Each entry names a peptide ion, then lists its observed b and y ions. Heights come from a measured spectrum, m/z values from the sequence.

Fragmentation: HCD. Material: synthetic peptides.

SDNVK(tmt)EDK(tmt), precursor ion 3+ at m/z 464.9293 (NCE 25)
203.0663 11 b2
317.1092 14 b3
376.2757 22 y1
387.2214 7 b5²⁺
416.1776 5 b4
489.3052 100 y4²⁺
491.3027 23 y2
538.8394 22 y5²⁺
595.8609 21 y6²⁺
620.3453 35 y3
653.3744 3 y7²⁺

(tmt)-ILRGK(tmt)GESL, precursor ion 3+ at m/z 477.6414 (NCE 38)
132.1019 58 y1
219.1339 80 y2
306.7234 34 b3²⁺
335.2341 5 b4²⁺
343.2543 100 b1
456.3383 57 b2
488.2929 25 y7²⁺
544.8349 83 y8²⁺
606.8951 11 b7²⁺
669.4609 12 b4
762.4559 6 y5
819.4774 31 y6

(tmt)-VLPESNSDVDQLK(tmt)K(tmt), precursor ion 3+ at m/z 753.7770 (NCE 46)
329.2386 100 b1
367.2704 2 y2²⁺
376.2757 25 y1
423.8125 2 y3²⁺
442.3227 46 b2
487.8418 6 y4²⁺
539.3754 1 b3
545.3552 1 y5²⁺
594.8895 2 y6²⁺
668.4180 10 b4
733.5336 7 y2
755.4501 3 b5
846.6177 3 y3
869.4930 1 b6
974.6763 2 y4
1071.5520 3 b8
1089.7032 2 y5
1285.6473 1 b10

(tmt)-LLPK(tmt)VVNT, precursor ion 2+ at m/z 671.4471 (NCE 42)
234.1084 1 y2
343.2543 100 b1
455.8281 27 b4²⁺
456.3383 86 b2
505.3623 26 b5²⁺
553.3911 4 b3
554.8965 15 b6²⁺
611.9180 11 b7²⁺
789.5032 5 y5
886.5559 59 y6
910.6490 3 b4
999.6400 14 y7

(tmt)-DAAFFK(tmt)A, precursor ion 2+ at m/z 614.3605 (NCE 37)
345.1971 82 b1
416.2343 64 b2
447.3128 44 y2
487.2714 100 b3
569.8367 23 b6²⁺
594.3813 51 y3
634.3398 94 b4
741.4497 43 y4
781.4082 47 b5
812.4868 33 y5
883.5239 47 y6

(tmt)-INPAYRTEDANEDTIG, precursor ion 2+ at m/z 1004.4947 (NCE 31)
189.1234 2 y2
343.2543 22 b1
457.2972 20 b2
587.8245 7 b8²⁺
625.3871 4 b4
645.3380 50 b9²⁺
680.8566 2 b10²⁺
737.8781 5 b11²⁺
802.3993 13 b12²⁺
833.3712 2 y15²⁺
859.9128 100 b13²⁺
910.4366 39 b14²⁺
966.9786 18 b15²⁺
1289.6687 3 b9
1360.7058 1 b10
1383.6023 1 y12
1551.6921 7 y14
1665.7351 6 y15

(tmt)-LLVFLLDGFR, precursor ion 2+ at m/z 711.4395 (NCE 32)
175.1190 12 y1
343.2543 26 b1
379.2088 100 y3
456.3383 22 b2
494.2358 24 y4
555.4067 22 b3
607.3198 3 y5
702.4752 22 b4
720.4039 4 y6
815.5592 21 b5
867.4723 11 y7
928.6433 15 b6
966.5407 13 y8
1043.6703 42 b7
1079.6248 17 y9
1100.6917 4 b8

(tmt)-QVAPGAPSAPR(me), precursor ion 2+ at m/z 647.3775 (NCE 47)
189.1346 17 y1
286.1874 12 y2
357.2245 7 y3
358.2288 100 b1
444.2565 1 y4
457.2972 46 b2
528.3343 42 b3
541.3093 8 y5
625.3871 1 b4
669.3679 3 y7
682.4086 19 b5
753.4457 19 b6
766.4206 14 y8
837.4577 9 y9
936.5261 7 y10
937.5305 5 b8

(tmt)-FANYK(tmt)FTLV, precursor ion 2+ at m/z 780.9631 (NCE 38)
231.1703 10 y2
377.2386 49 b1
448.2757 31 b2
541.8236 52 b5²⁺
562.3187 36 b3
615.3578 53 b6²⁺
665.8817 100 b7²⁺
722.4236 37 b8²⁺
725.3820 29 b4
836.5443 17 y5
999.6076 11 y6
1082.6399 3 b5
1113.6505 14 y7
1184.6876 20 y8

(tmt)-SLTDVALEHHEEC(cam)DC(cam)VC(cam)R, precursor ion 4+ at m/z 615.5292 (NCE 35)
175.1190 30 y1
317.2022 8 b1
335.1496 10 y2
430.2863 17 b2
434.2180 8 y3
531.3340 6 b3
594.2487 17 y4
632.7288 16 y9²⁺
646.3609 100 b4
666.8591 13 b10²⁺
701.2583 13 y10²⁺
709.2756 8 y5
745.4293 20 b5
765.7795 4 y11²⁺
816.4664 18 b6
822.3216 9 y12²⁺
857.8401 10 y13²⁺
998.3489 9 y7
1058.5931 5 b8
1127.3915 17 y8
1195.6520 5 b9
1264.4503 19 y9

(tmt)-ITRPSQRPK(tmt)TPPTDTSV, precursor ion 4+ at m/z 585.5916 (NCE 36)
118.0863 27 y1
205.1183 50 y2
300.7052 29 b3²⁺
306.1660 4 y3
343.2543 4 b1
356.8874 6 b7³⁺
392.7476 1 b5²⁺
444.3019 2 b2
456.7769 1 b6²⁺
508.3242 1 b9³⁺
542.0068 5 b10³⁺
636.3558 2 y10²⁺
640.3912 8 b13³⁺
666.3707 2 y16³⁺
678.7335 100 b14³⁺
712.4161 27 b15³⁺
714.4064 4 y11²⁺
716.3461 13 y7
741.4268 20 b16³⁺
870.4781 19 y14²⁺
1017.5967 4 b14²⁺
1271.7045 1 y10

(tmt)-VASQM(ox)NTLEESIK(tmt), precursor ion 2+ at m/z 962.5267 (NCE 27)
329.2386 74 b1
376.2757 100 y1
400.2757 57 b2
487.3078 24 b3
489.3598 23 y2
576.3918 57 y3
615.3663 32 b4
705.4344 41 y4
762.4017 10 b5
798.4110 4 y12²⁺
834.4770 33 y5
876.4446 10 b6
947.5611 29 y6
977.4924 14 b7
1048.6088 16 y7
1090.5764 14 b8
1162.6517 22 y8
1219.6190 21 b9
1309.6871 12 y9
1348.6616 20 b10
1435.6936 10 b11
1437.7456 5 y10
1524.7777 18 y11
1548.7777 16 b12
1595.8148 23 y12

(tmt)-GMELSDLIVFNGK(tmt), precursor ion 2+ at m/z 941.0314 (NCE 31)
287.1917 12 b1
376.2757 20 y1
418.2321 18 b2
433.2972 39 y2
547.2748 44 b3
547.3401 29 y3
660.3588 35 b4
694.4086 67 y4
747.3909 17 b5
793.4769 61 y5
862.4178 100 b6
906.5610 25 y6
975.5018 53 b7
1019.6451 50 y7
1088.5859 55 b8
1134.6720 12 y8
1187.6543 39 b9
1221.7041 24 y9
1448.7656 8 b11
1463.8307 7 y11
1505.7871 3 b12
1594.8712 2 y12